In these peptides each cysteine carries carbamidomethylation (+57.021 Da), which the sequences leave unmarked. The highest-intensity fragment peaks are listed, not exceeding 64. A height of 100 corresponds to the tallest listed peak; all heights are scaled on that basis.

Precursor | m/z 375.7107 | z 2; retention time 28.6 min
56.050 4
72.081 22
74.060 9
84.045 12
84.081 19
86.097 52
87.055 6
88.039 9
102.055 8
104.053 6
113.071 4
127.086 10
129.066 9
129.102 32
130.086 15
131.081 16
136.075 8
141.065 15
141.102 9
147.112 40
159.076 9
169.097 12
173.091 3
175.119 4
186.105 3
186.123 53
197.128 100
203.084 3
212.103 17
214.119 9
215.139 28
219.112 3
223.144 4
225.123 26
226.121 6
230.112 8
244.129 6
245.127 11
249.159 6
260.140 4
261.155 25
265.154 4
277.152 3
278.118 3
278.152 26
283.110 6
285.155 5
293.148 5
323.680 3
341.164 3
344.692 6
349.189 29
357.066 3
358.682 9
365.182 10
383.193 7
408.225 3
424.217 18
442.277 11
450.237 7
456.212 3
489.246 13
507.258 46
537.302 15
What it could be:
1) AAALNYK	unlikely
Observed mass: 749.407 Da
Assignments:
56.050 4 ?
72.081 22 ?
74.060 9 ?
84.045 12 ?
84.081 19 immonium K-17
86.097 52 immonium L/I
87.055 6 immonium N
88.039 9 ?
102.055 8 ?
104.053 6 ?
113.071 4 ?
127.086 10 ?
129.066 9 ?
129.102 32 y1-18
130.086 15 y1-17
131.081 16 ?
136.075 8 immonium Y
141.065 15 ?
141.102 9 ?
147.112 40 y1
159.076 9 ?
169.097 12 ?
173.091 3 ?
175.119 4 ?
186.105 3 ?
186.123 53 a3
197.128 100 ?
203.084 3 ?
212.103 17 ?
214.119 9 b3
215.139 28 ?
219.112 3 ?
223.144 4 ?
225.123 26 ?
226.121 6 ?
230.112 8 ?
244.129 6 ?
245.127 11 ?
249.159 6 ?
260.140 4 ?
261.155 25 ?
265.154 4 ?
277.152 3 ?
278.118 3 ?
278.152 26 ?
283.110 6 ?
285.155 5 ?
293.148 5 y2-17
323.680 3 ?
341.164 3 ?
344.692 6 ?
349.189 29 ?
357.066 3 ?
358.682 9 ?
365.182 10 ?
383.193 7 ?
408.225 3 ?
424.217 18 y3
442.277 11 ?
450.237 7 ?
456.212 3 ?
489.246 13 ?
507.258 46 ?
537.302 15 y4

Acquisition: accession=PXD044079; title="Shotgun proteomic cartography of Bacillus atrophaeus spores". organism=Bacillus atrophaeus ATCC 9372. The proteins had been digested by trypsin. Acquired on Q Exactive HF.